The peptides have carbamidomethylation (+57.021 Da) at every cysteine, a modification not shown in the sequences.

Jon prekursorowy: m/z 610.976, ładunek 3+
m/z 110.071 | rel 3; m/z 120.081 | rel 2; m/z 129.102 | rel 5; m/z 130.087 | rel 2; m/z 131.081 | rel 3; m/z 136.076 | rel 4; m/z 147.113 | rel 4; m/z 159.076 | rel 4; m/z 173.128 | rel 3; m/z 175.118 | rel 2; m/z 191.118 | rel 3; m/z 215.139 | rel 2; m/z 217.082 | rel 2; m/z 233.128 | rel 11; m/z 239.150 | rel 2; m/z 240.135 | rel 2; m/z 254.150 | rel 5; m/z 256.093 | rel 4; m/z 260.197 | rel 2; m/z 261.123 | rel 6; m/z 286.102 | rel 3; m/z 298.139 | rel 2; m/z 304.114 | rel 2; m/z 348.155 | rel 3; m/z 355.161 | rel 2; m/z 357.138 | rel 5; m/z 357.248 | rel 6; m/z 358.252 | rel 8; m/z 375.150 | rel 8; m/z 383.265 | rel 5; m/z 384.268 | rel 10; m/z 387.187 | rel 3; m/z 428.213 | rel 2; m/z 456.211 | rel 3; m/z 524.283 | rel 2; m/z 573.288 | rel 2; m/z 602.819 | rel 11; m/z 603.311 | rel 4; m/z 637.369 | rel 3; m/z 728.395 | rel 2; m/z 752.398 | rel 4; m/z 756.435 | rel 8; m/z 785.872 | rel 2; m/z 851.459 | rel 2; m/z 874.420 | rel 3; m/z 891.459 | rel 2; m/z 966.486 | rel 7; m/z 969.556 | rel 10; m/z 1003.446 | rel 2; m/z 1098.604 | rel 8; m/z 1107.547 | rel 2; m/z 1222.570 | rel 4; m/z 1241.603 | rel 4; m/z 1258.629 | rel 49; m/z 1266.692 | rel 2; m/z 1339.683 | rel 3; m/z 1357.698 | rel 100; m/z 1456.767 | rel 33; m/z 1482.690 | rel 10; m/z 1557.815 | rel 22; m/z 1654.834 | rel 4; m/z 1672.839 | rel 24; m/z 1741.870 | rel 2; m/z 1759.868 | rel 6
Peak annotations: 175.118 y1 +R, 756.435 y7, 969.556 y9 +GR, 1098.604 y10 +E, 1258.629 y11 +C, 1357.698 y12 +V, 1456.767 y13 +V, 1557.815 y14 +T, 1672.839 y15 +D, 1759.868 y16 +S, 159.076 b2 +AS, 375.150 b4 +DT, 573.288 b6 +VV, 1241.603 y11-NH3, 1339.683 y12-H2O, 1654.834 y15-H2O, 1741.870 y16-H2O, 256.093 b3-H2O, 357.138 b4-H2O, 456.211 b5-H2O, 131.081 a2, 217.082 int. DT, 286.102 int. SDT-H2O, 304.114 int. SDT
Best candidate: ASDTVVCEGRPQVLSGR 99%
Modifications: only the fixed ones | Elemental formula: C74H127N25O27S | Backbone bonds with an ion: 10 of 16 | Precursor neutral mass: 1829.906 Da

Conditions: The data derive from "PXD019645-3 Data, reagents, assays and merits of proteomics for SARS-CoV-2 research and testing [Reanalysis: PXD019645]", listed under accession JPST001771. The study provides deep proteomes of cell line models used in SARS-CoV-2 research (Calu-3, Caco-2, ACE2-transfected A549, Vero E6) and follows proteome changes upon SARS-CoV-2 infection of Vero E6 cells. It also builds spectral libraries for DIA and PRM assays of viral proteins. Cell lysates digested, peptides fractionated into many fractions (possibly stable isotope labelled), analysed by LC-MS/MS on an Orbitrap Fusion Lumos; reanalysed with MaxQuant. Recorded for this sample: material: cells. Protease: trypsin. Note that the instrument was Orbitrap Fusion Lumos.